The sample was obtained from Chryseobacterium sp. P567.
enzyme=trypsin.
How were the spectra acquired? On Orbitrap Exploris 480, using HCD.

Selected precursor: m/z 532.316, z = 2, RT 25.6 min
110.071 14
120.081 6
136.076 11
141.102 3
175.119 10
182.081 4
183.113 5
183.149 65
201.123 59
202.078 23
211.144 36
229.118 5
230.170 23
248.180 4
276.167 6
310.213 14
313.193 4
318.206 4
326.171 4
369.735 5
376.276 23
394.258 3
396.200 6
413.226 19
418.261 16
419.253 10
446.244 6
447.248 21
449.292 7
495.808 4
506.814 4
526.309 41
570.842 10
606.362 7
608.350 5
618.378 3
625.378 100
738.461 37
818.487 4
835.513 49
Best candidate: DLPIVIHTR
ID confidence: 0.99
Also possible: nothing close
Modifications: none
Calculated monoisotopic mass: 1062.6186 Da
Matched intensity: 73%
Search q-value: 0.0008
Order taken from the database: D1-L2
Fragment annotation: 175.119 [y1] | 276.167 [y2] | 413.226 [y3] | 526.309 [y4] | 625.378 [y5] | 313.193 [y5^2] | 738.461 [y6] | 369.735 [y6^2] | 835.513 [y7] | 418.261 [y7^2] | 229.118 [b2] | 326.171 [b3] | 396.200 [y3-NH3] | 608.350 [y5-NH3] | 818.487 [y7-NH3] | 201.123 [a2] | 183.149 [LP-CO internal] | 211.144 [LP internal] | 310.213 [PIV internal] | 110.071 [imm H]